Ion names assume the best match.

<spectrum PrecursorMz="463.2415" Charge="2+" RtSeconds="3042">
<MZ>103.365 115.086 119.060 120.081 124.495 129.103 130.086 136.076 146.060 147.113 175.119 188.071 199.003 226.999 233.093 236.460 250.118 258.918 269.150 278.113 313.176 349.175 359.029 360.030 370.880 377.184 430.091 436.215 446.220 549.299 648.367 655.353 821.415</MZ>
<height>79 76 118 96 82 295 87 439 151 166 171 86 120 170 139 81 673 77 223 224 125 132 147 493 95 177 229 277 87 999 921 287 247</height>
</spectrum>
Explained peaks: y1 (175.12); y4 (436.22); y5 (549.30); y6 (648.37); b2 (278.11); b3 (377.18); a2 (250.12); Imm-Y (136.08)
Rank 1: NYVLSSSR
Confidence: very likely
Competing matches: nothing close
PTMs: none; Elemental formula: C39H64N12O14; Calculated mass: 924.4665 Da; Error: +2.1 ppm; Bonds covered: 4 of 7; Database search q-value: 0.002; Protein: Cytochrome c mitochondrial import factor CYC2 (CYC2, P38909); Location: 5-12; Taxon: Saccharomyces cerevisiae

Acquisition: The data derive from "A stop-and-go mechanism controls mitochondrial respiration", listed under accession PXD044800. Sample organism: Saccharomyces cerevisiae. The sample: material: mitochondria. The proteins had been digested by trypsin. Instrument for these spectra: Orbitrap Exploris 480.